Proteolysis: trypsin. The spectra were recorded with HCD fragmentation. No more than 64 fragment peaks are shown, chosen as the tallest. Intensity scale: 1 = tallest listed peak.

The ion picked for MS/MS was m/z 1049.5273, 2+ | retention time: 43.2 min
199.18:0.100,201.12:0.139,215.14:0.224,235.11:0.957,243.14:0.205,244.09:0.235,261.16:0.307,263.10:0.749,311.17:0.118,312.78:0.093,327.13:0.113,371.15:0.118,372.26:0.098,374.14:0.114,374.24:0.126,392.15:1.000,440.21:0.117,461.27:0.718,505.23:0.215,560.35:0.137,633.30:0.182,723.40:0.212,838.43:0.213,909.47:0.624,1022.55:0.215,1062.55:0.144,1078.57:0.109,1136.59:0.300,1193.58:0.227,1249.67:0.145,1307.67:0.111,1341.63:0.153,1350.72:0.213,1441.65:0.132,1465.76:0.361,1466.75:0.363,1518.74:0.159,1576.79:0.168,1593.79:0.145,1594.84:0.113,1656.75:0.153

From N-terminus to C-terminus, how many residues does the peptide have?
It contains 18 residues.

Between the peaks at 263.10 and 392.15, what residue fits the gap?
The interval measures 129.05 and matches glutamate (E), residue mass 129.04.

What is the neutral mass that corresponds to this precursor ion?
A neutral mass of 2097.040 Da follows from (m/z − 1.00728) × 2.

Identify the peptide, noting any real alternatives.
DFELQDTLNIADYVSLNK (0.99)

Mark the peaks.
mz,ion
201.12,int(SL)
215.14,int(TL)
235.11,a(2)
243.14,int(EL)
244.09,int(QD)
261.16,y(2)
263.10,b(2)
374.14,b(3)-H2O
374.24,y(3)
392.15,b(3)
461.27,y(4)
505.23,b(4)
560.35,y(5)
723.40,y(6)
838.43,y(7)
909.47,y(8)
1022.55,y(9)
1136.59,y(10)
1249.67,y(11)
1350.72,y(12)
1465.76,y(13)
1466.75,y(13) iso1
1576.79,y(14)-NH3
1593.79,y(14)

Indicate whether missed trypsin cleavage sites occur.
No, none.

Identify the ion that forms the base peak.
m/z 392.15: b(3), the first 3 residues (DFE), charge 1+.

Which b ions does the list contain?
b2, b3 and b4.

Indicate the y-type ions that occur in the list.
y2, y3, y4, y5, y6, y7, y8, y9, y10, y11, y12, y13 and y14.